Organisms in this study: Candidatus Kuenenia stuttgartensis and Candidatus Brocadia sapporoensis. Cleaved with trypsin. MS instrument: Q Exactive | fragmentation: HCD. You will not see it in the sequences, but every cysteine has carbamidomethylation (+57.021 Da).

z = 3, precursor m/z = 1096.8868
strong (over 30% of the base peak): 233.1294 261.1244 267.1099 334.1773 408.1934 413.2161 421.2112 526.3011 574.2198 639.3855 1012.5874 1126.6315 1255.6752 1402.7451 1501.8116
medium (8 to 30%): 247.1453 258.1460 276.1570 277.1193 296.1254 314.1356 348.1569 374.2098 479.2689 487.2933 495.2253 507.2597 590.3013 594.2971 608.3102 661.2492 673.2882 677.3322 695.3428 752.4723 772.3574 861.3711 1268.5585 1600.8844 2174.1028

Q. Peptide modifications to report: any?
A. No, there is none to report.

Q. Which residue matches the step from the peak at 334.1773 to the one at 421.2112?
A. The separation is 87.0339, consistent with serine (S) at residue mass 87.0320.

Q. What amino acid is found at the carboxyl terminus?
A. K, that is, lysine.

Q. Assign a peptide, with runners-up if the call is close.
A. GYLSPYFVTSPDTMEVVFENPYILIHEK
Est. probability: 0.99
Could also be: none

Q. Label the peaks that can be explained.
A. 276.1570 (y2 +EK), 413.2161 (y3 +H), 526.3011 (y4 +I), 639.3855 (y5 +L), 752.4723 (y6 +I), 1012.5874 (y8 +PY), 1126.6315 (y9 +N), 1255.6752 (y10 +E), 1402.7451 (y11 +F), 1501.8116 (y12 +V), 1600.8844 (y13 +V), 2174.1028 (y18), 334.1773 (b3 +GYL), 421.2112 (b4 +S), 258.1460 (y2-18), 233.1294 (PY-28 internal), 247.1453 (FV internal), 261.1244 (PY internal), 267.1099 (HE internal), 277.1193 (FE internal), 296.1254 (PDT-18 internal), 314.1356 (PDT internal), 348.1569 (SPY internal), 374.2098 (PYI internal), 408.1934 (PYF internal), 487.2933 (PYIL internal), 495.2253 (SPYF internal), 507.2597 (PYFV internal), 574.2198 (PDTME internal), 608.3102 (PYFVT internal), 673.2882 (PDTMEV internal), 695.3428 (PYFVTS internal)

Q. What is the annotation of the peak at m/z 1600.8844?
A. For m/z 1600.8844, the assignment is y13: the last 13 residues (VVFENPYILIHEK), charge 1+.